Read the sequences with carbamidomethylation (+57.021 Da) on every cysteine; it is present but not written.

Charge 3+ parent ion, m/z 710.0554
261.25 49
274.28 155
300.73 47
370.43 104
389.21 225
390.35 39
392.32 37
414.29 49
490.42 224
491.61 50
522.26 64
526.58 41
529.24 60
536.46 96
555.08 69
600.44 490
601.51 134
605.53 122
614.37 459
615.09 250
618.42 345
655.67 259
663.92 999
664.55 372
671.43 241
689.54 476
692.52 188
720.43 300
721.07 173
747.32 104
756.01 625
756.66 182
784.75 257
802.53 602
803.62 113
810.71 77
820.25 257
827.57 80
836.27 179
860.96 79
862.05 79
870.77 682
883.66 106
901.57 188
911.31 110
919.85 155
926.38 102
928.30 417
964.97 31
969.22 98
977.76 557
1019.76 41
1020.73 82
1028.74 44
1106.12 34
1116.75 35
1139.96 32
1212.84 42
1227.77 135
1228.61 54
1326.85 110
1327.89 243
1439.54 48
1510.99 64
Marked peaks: 274.28 -> y2 | 389.21 -> y3 | 390.35 -> y3 isotope | 490.42 -> y4 | 491.61 -> y4 isotope | 600.44 -> y5-H2O | 601.51 -> y5-H2O isotope | 605.53 -> b10-H2O++ | 614.37 -> b10++ | 618.42 -> y5 | 663.92 -> b11++ | 671.43 -> y6-H2O or y17-H2O+++ | 689.54 -> y6 | 720.43 -> b12++ | 756.01 -> b13++ | 802.53 -> y7 | 803.62 -> y7 isotope | 810.71 -> b7 | 820.25 -> b14++ | 870.77 -> b15++ | 883.66 -> y8-H2O | 901.57 -> y8 | 928.30 -> b16++ | 977.76 -> b17++ | 1028.74 -> b8 | 1227.77 -> b10 | 1228.61 -> b10 isotope | 1326.85 -> b11 | 1510.99 -> b13
Sequence: VAQLLERW[+31.9898]QAVLAQTDVR
Confidence: 85%
Chemical formula: C93H154N28O29; Monoisotopic mass: 2127.1437 Da; Intensity explained: 68%; Bond coverage: 10 of 17; Organism: Homo sapiens

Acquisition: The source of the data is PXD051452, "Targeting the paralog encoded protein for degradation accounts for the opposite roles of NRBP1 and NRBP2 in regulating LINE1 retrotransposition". The sample was sourced from Homo sapiens. The sample: strain: MCF-7; material: cells; extract: immunoprecipitate, in-gel trypsin digest. Digestion of the proteins employed trypsin. The fragment scans are low resolution (about ±0.5 m/z).